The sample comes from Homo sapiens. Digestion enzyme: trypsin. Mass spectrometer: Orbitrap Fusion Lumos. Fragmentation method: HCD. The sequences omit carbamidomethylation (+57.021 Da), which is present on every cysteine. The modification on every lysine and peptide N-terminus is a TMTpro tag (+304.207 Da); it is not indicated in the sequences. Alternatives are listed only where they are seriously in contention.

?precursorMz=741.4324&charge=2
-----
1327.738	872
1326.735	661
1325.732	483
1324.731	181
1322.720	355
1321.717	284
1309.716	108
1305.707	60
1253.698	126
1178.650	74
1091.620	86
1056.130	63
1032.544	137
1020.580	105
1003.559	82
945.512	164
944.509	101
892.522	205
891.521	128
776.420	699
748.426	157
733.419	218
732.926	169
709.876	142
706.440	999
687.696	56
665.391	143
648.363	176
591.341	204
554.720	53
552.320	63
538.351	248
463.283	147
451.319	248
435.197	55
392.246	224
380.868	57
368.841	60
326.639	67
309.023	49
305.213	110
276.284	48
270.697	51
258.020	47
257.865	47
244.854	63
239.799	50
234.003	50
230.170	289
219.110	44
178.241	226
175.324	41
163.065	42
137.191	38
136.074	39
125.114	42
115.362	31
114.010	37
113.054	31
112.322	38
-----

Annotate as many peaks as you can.
y1+ (451.319) | y2+ (538.351) | y4+ (706.440) | y6+ (891.521) | b1+ (392.246) | b2+ (463.283) | b3+ (591.341) | b4+ (648.363) | b5+ (776.420) | b7+ (944.509) | a5+ (748.426) | tag ion (305.213)

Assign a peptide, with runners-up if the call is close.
{"SAQGQPASK": 0.99}

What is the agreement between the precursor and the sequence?
The m/z calculates to 741.4320, so the error is +0.5 ppm.

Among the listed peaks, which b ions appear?
b1, b2, b3, b4, b5 and b7.